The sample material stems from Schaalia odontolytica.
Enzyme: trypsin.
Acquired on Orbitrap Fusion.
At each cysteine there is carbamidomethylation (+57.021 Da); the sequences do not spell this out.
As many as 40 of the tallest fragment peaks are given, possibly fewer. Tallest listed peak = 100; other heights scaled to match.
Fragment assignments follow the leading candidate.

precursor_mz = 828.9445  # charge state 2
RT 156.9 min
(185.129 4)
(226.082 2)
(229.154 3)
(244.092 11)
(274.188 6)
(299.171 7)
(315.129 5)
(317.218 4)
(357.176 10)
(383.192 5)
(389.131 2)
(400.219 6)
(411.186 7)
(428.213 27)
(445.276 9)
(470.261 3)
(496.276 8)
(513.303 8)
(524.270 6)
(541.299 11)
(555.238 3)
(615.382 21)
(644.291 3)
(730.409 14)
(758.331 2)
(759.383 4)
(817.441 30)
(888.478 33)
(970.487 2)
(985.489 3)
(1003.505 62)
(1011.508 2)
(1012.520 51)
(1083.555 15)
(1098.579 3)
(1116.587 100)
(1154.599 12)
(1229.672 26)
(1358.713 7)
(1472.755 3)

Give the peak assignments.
[(1116.587, "y12+"), (1003.505, "y11+"), (888.478, "y10+"), (817.441, "y9+"), (428.213, "b4+"), (1229.672, "y13+"), (615.382, "y7+"), (730.409, "y8+"), (244.092, "internal NE"), (541.299, "b5+"), (357.176, "internal NEI"), (445.276, "y5+"), (513.303, "a5+"), (411.186, "b4-NH3+"), (299.171, "b3+"), (1358.713, "y14+"), (524.270, "b5-NH3+"), (400.219, "y9-H2O++"), (315.129, "internal ANE"), (317.218, "y3+"), (185.129, "b2+"), (470.261, "internal NEIL"), (985.489, "y11-H2O+"), (1472.755, "y15+"), (229.154, "y2-NH3+"), (1098.579, "y12-H2O+"), (226.082, "internal NE-H2O"), (389.131, "internal DASN(+0.98)")]

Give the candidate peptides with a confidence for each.
LANEILDASN(+0.98)GLGAAVK 99%

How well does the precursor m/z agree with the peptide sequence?
Theory gives m/z 828.9438; the error is then +0.9 ppm.

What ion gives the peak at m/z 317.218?
Peak m/z 317.218 -> y3+: the last 3 residues (AVK), charge 1+.

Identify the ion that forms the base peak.
The peak at m/z 1116.587 is the ion y12+, which here means the last 12 residues (LDASNGLGAAVK), charge 1+.